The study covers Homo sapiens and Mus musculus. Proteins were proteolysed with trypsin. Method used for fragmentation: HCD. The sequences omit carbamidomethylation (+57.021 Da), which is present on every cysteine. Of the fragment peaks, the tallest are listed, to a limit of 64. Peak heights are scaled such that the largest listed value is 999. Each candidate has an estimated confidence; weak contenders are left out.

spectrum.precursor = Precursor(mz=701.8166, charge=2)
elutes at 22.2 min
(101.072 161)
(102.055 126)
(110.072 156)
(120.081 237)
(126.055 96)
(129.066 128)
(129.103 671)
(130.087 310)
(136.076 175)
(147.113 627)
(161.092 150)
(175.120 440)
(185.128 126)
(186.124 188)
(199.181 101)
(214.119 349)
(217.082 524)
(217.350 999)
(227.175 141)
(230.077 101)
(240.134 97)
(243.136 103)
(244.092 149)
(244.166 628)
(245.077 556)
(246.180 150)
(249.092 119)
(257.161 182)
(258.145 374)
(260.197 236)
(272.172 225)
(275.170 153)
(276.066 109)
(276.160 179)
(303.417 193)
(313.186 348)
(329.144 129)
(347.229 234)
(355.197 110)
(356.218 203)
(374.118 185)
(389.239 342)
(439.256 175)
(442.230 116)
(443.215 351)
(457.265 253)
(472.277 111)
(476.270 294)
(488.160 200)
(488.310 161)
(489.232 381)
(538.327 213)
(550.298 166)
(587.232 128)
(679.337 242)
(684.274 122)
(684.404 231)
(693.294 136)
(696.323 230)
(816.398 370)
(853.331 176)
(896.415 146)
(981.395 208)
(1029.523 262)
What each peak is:
immonium Q 101.072
immonium E 102.055
immonium H 110.072
immonium F 120.081
y1-H2O 129.103
y1-NH3 130.087
y1 147.113
a2 217.082
b2 245.077
y2-H2O 257.161
y2-NH3 258.145
y2 275.170
b3 374.118
b4 488.160
y4 550.298
b5 587.232
y5 679.337
parent-NH3^2 693.294
y6 816.398
b7 853.331
b8 981.395
y8 1029.523
Suggested sequence: DEENVHEQFQK
Match probability: 99%
PTMs: none
Formula: C59H87N17O23
Theoretical neutral mass: 1401.6161 Da
Mass error: +1.8 ppm
Explained intensity: 40%
Bonds covered: 9 of 10
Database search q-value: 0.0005
Neutral mass: 1401.619 Da